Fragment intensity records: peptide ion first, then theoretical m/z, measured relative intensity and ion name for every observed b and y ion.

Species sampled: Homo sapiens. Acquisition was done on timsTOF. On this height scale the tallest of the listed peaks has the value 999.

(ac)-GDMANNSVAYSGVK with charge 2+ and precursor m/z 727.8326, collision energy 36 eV
303.20; 137 (y3)
346.11; 807 (b3)
390.23; 477 (y4)
417.14; 999 (b4)
531.19; 107 (b5)
553.30; 507 (y5)
624.34; 611 (y6)
645.23; 744 (b6)
723.40; 340 (y7)
732.26; 644 (b7)
810.44; 529 (y8)
902.37; 207 (b9)
924.48; 503 (y9)
1038.52; 344 (y10)
1065.43; 181 (b10)
1109.56; 392 (y11)
1152.46; 163 (b11)

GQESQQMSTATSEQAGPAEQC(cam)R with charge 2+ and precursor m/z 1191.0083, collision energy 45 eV
463.21; 659 (y3)
760.34; 999 (y6)
789.32; 760 (b7)
817.36; 409 (y7)
888.40; 477 (y8)
1016.46; 568 (y9)
1048.44; 772 (b10)
1149.48; 760 (b11)
1236.52; 579 (b12)
1333.58; 500 (y12)
1365.56; 284 (b13)
1493.62; 647 (b14)

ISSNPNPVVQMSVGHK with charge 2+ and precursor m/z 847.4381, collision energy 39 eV
288.16; 846 (b3)
341.19; 918 (y3)
402.20; 486 (b4)
440.26; 315 (y4)
499.25; 738 (b5)
527.29; 819 (y5)
613.29; 720 (b6)
658.33; 504 (y6)
710.35; 999 (b7)
786.39; 585 (y7)
809.42; 999 (b8)
885.46; 693 (y8)
908.48; 396 (b9)
984.53; 756 (y9)
1081.58; 468 (y10)
1195.63; 333 (y11)
1292.68; 774 (y12)

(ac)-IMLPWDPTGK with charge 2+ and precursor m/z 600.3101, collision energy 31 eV
287.14; 376 (b2)
400.23; 633 (b3)
402.23; 139 (y4)
517.26; 505 (y5)
683.36; 340 (b5)
703.34; 443 (y6)
798.39; 170 (b6)
800.39; 999 (y7)
913.48; 247 (y8)
1044.52; 577 (y9)

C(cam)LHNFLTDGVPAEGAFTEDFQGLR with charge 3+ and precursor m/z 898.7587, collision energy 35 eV
175.12; 88 (y1)
263.12; 341 (b4 2+)
345.22; 226 (y3)
411.18; 206 (b3)
443.72; 285 (b7 2+)
473.28; 256 (y4)
501.23; 481 (b8 2+)
525.22; 128 (b4)
529.74; 229 (b9 2+)
556.77; 580 (y9 2+)
579.27; 252 (b10 2+)
592.29; 285 (y10 2+)
620.35; 111 (y5)
620.80; 422 (y11 2+)
627.80; 357 (b11 2+)
663.32; 416 (b12 2+)
672.29; 151 (b5)
685.32; 370 (y12 2+)
727.84; 459 (b13 2+)
735.38; 174 (y6)
756.35; 236 (b14 2+)
769.37; 999 (y14 2+)
785.38; 282 (b6)
791.87; 334 (b15 2+)
847.41; 275 (y16 2+)
864.42; 357 (y7)
865.40; 350 (b16 2+)
886.42; 252 (b7)
915.93; 121 (b17 2+)
965.47; 279 (y8)
980.45; 180 (b18 2+)
1001.45; 223 (b8)
1037.96; 328 (b19 2+)
1058.47; 108 (b9)
1111.50; 370 (b20 2+)
1112.54; 305 (y9)
1157.54; 727 (b10)
1183.57; 485 (y10)
1240.60; 429 (y11)
1325.63; 151 (b12)
1369.64; 183 (y12)
1454.67; 170 (b13)
1537.73; 164 (y14)

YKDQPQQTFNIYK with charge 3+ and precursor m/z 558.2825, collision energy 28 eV
292.17; 289 (b2)
310.18; 358 (y2)
342.69; 330 (y5 2+)
380.68; 999 (b6 2+)
393.21; 374 (y6 2+)
423.26; 228 (y3)
444.71; 488 (b7 2+)
457.24; 504 (y7 2+)
495.24; 222 (b8 2+)
535.25; 216 (b4)
537.30; 285 (y4)
569.80; 352 (y9 2+)
625.79; 342 (b10 2+)
632.30; 92 (b5)
682.34; 228 (b11 2+)
684.37; 365 (y5)
755.39; 282 (y12 2+)
760.36; 257 (b6)
785.42; 989 (y6)
888.42; 111 (b7)
913.48; 270 (y7)
1041.54; 136 (y8)
1138.59; 174 (y9)
1250.58; 114 (b10)

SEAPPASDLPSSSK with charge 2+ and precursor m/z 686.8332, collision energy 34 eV
505.26; 688 (y5)
553.26; 999 (b6)
733.37; 764 (y7)
820.40; 722 (y8)
891.44; 856 (y9)
988.49; 781 (y10)
1085.55; 630 (y11)

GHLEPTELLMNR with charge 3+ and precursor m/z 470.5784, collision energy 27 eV
308.17; 482 (b3)
420.20; 852 (y3)
437.21; 999 (b4)
487.26; 272 (y8 2+)
533.29; 300 (y4)
608.32; 230 (y10 2+)
618.31; 538 (b11 2+)
635.31; 761 (b6)
646.37; 377 (y5)
764.36; 559 (b7)
775.41; 524 (y6)

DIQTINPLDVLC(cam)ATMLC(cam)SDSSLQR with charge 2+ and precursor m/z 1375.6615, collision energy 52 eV
357.18; 505 (b3)
571.31; 894 (b5)
590.33; 988 (y5)
685.35; 725 (b6)
952.42; 515 (y8)
1528.66; 999 (y13)
1641.74; 725 (y14)